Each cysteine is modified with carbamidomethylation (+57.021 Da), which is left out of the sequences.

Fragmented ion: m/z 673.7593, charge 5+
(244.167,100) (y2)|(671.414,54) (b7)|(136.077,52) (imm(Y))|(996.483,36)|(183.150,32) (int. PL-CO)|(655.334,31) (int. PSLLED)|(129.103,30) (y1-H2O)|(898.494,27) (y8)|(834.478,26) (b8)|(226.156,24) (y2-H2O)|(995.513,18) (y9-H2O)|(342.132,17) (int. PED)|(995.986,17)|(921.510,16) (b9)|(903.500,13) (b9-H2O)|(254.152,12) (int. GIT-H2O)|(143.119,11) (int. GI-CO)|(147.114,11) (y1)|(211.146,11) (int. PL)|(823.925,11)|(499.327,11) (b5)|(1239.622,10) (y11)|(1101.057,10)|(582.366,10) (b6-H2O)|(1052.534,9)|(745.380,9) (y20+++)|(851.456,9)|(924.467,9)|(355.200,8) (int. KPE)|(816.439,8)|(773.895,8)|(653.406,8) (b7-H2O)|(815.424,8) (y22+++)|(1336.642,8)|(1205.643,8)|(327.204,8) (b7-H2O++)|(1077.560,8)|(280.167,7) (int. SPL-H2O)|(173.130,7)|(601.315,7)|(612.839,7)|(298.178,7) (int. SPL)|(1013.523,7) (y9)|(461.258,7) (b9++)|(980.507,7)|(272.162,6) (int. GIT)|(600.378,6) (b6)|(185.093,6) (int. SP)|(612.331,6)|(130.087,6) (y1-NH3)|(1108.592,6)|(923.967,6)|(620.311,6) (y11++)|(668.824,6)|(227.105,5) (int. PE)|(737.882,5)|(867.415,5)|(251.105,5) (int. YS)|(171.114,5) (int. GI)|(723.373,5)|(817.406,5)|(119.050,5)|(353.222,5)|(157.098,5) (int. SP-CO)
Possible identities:
  KGITVTAYSPLGSPDRPWAKPEDPSLLEDPK | 90%
Modified residues: none
Formula: C152H238N38O48
Calculated monoisotopic mass: 3363.7351 Da
Error: +7.4 ppm
Bond coverage: 11 of 30
Residues whose order the peaks leave open: K1-V5, P10-L11, G12-K20, P21-E22, P24-D29

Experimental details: In terms of species, the sample is from Homo sapiens. MS/MS fragmentation: HCD.